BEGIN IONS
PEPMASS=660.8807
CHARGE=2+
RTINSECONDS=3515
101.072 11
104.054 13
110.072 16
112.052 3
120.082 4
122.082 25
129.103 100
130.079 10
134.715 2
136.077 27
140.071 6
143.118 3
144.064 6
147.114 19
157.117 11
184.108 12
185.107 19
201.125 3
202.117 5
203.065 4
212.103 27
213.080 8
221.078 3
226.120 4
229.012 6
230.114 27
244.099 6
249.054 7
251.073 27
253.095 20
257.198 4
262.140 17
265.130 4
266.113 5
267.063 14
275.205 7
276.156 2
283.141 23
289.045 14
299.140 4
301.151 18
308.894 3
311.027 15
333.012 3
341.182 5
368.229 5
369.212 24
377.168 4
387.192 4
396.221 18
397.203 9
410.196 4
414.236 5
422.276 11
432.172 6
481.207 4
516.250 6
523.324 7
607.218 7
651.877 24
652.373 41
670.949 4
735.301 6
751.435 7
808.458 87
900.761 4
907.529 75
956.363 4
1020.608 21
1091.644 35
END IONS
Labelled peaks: y1 +K (147.114), y2 +K (275.205), y3 +F (422.276), y4 +T (523.324), y5 +E (652.373), y6 +V (751.435), y7 +G (808.458), y8 +V (907.529), y9 +I (1020.608), y10 +A (1091.644), b2 +QT (230.114), b3 +A (301.151), b4 +I (414.236), y1-H2O (129.103), y2-H2O (257.198), b2-H2O (212.103), b3-H2O (283.141), b4-H2O (396.221), b4-NH3 (397.203), a1 (101.072), a2 (202.117), p-H2O 2+ (651.877), imm F (120.082)
Interpretation: QTAIVGVETFKK, secure
PTMs: none
Formula: C60H101N15O18
Calculated mass: 1319.7449 Da
Matched intensity: 59%
Bonds covered: 10 of 11
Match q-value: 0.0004
Measured neutral mass: 1319.747 Da
Order not fixed by the main ion series: Q1-T2

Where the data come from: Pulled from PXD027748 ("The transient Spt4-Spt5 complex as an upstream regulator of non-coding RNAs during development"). Sample species: Paramecium tetraurelia. Experimental condition: material: whole-cell extract; time: beginning of sexual cycle (meiosis); medium: WGP medium, then starved; extract: anti-FLAG immunoprecipitate. Proteins were digested with trypsin. Data were collected on Q Exactive.